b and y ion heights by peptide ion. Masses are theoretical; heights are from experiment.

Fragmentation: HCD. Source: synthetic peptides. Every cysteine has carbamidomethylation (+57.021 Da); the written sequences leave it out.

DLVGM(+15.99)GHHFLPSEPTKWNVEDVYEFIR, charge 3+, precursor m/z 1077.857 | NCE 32
[175.119, 31] (y1+)
[229.118, 30] (b2+)
[385.208, 5] (b4+)
[435.271, 10] (y3+)
[562.271, 10] (b10++)
[564.314, 9] (y4+)
[726.324, 8] (b7+)
[727.377, 26] (y5+)
[735.357, 6] (y11++)
[799.404, 32] (y12++)
[826.446, 54] (y6+)
[849.928, 6] (y13++)
[863.383, 20] (b8+)
[881.933, 8] (b16++)
[898.454, 70] (y14++)
[941.473, 35] (y7+)
[974.972, 8] (b17++)
[1010.451, 26] (b9+)
[1031.994, 9] (b18++)
[1055.018, 85] (y17++)
[1070.515, 90] (y8+)
[1111.560, 17] (y18++)
[1123.535, 77] (b10+)
[1169.584, 59] (y9+)
[1185.094, 26] (y19++)
[1253.624, 31] (y20++)
[1283.627, 90] (y10+)
[1350.664, 9] (y22++)
[1436.663, 38] (b13+)
[1469.706, 100] (y11+)

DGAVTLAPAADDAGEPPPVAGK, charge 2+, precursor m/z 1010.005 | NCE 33
[173.056, 3] (b2+)
[204.134, 3] (y2+)
[244.093, 14] (b3+)
[275.171, 5] (y3+)
[343.161, 6] (b4+)
[444.209, 5] (b5+)
[471.293, 8] (y5+)
[557.293, 3] (b6+)
[568.345, 21] (y6+)
[628.330, 4] (b7+)
[665.398, 100] (y7+)
[696.344, 2] (y15++)
[851.462, 3] (y9+)
[922.499, 3] (y10+)
[1037.526, 2] (y11+)
[1152.553, 2] (y12+)
[1223.590, 1] (y13+)
[1391.680, 13] (y15+)
[1462.717, 3] (y16+)

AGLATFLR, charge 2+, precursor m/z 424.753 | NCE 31
[129.066, 6] (b2+)
[175.119, 13] (y1+)
[242.150, 24] (b3+)
[288.203, 5] (y2+)
[313.187, 2] (b4+)
[435.271, 17] (y3+)
[536.319, 64] (y4+)
[607.356, 100] (y5+)
[720.440, 11] (y6+)
[777.462, 17] (y7+)

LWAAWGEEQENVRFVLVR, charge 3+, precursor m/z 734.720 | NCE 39
[175.119, 100] (y1+)
[274.187, 10] (y2+)
[300.171, 87] (b2+)
[371.208, 40] (b3+)
[387.271, 15] (y3+)
[442.245, 6] (b4+)
[444.793, 3] (y7++)
[486.340, 10] (y4+)
[501.814, 21] (y8++)
[566.335, 7] (y9++)
[628.324, 4] (b5+)
[630.365, 29] (y10++)
[633.408, 17] (y5+)
[685.346, 3] (b6+)
[694.886, 32] (y11++)
[759.407, 9] (y12++)
[787.918, 84] (y13++)
[880.958, 63] (y14++)
[916.476, 50] (y15++)
[951.995, 90] (y16++)
[1045.034, 5] (y17++)

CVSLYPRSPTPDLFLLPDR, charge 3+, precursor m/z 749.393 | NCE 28
[175.119, 5] (y1+)
[260.106, 20] (b2+)
[347.138, 11] (b3+)
[387.199, 10] (y3+)
[460.222, 3] (b4+)
[500.283, 9] (y4+)
[543.303, 6] (y9++)
[613.367, 12] (y5+)
[743.872, 3] (b13++)
[760.435, 9] (y6+)
[812.446, 43] (y14++)
[817.406, 3] (b14++)
[873.519, 6] (y7+)
[893.978, 28] (y15++)
[950.520, 14] (y16++)
[988.546, 1] (y8+)
[994.036, 100] (y17++)
[1043.570, 5] (y18++)
[1085.599, 9] (y9+)
[1161.572, 6] (b10+)

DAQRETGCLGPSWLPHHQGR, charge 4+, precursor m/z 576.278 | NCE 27
[187.071, 5] (b2+)
[232.140, 2] (y2+)
[249.133, 1] (y4++)
[351.164, 3] (b6++)
[360.199, 3] (y3+)
[366.188, 7] (y6++)
[379.675, 3] (b7++)
[405.544, 37] (y10+++)
[422.730, 4] (y7++)
[424.551, 11] (y11+++)
[459.690, 16] (b8++)
[462.246, 3] (y12+++)
[471.231, 4] (b4+)
[497.258, 5] (y4+)
[515.589, 2] (y13+++)
[515.770, 10] (y8++)
[544.743, 7] (b10++)
[559.286, 17] (y9++)
[600.274, 3] (b5+)
[607.812, 86] (y10++)
[634.317, 3] (y5+)
[636.323, 100] (y11++)
[663.327, 6] (y17+++)
[692.865, 26] (y12++)
[701.321, 6] (b6+)
[706.013, 12] (y18+++)
[731.370, 39] (y6+)
[758.343, 13] (b7+)
[772.881, 3] (y13++)
[801.391, 4] (y14++)
[844.454, 4] (y7+)
[918.373, 30] (b8+)
[1030.533, 2] (y8+)
[1031.458, 9] (b9+)
[1088.479, 9] (b10+)

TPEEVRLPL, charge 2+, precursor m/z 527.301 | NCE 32
[132.102, 1] (y1+)
[199.108, 25] (b2+)
[229.155, 25] (y2+)
[328.150, 6] (b3+)
[342.239, 3] (y3+)
[356.685, 2] (b6++)
[413.227, 3] (b7++)
[457.193, 4] (b4+)
[461.753, 2] (b8++)
[476.777, 100] (y8++)
[498.340, 12] (y4+)
[597.408, 27] (y5+)
[712.362, 6] (b6+)
[726.451, 50] (y6+)
[825.446, 6] (b7+)
[855.493, 74] (y7+)
[952.546, 15] (y8+)

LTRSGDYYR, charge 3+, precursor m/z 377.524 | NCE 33
[175.119, 33] (y1+)
[215.139, 1] (b2+)
[258.150, 2] (b5++)
[338.182, 16] (y2+)
[458.272, 1] (b4+)
[458.717, 13] (y7++)
[501.246, 36] (y3+)
[509.241, 100] (y8++)
[515.294, 1] (b5+)
[616.273, 4] (y4+)
[630.321, 9] (b6+)
[673.294, 5] (y5+)
[760.326, 23] (y6+)

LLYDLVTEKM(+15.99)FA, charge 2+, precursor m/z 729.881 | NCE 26
[227.175, 80] (b2+)
[237.123, 32] (y2+)
[384.159, 16] (y3+)
[390.239, 9] (b3+)
[505.266, 48] (b4+)
[512.254, 31] (y4+)
[538.305, 3] (b9++)
[611.823, 16] (b10++)
[616.797, 12] (y10++)
[618.350, 25] (b5+)
[641.296, 19] (y5+)
[685.357, 3] (b11++)
[717.418, 21] (b6+)
[742.344, 100] (y6+)
[818.466, 5] (b7+)
[841.412, 66] (y7+)
[947.508, 10] (b8+)
[954.496, 28] (y8+)
[1069.523, 39] (y9+)
[1075.603, 20] (b9+)
[1222.639, 26] (b10+)
[1232.587, 60] (y10+)
[1345.671, 4] (y11+)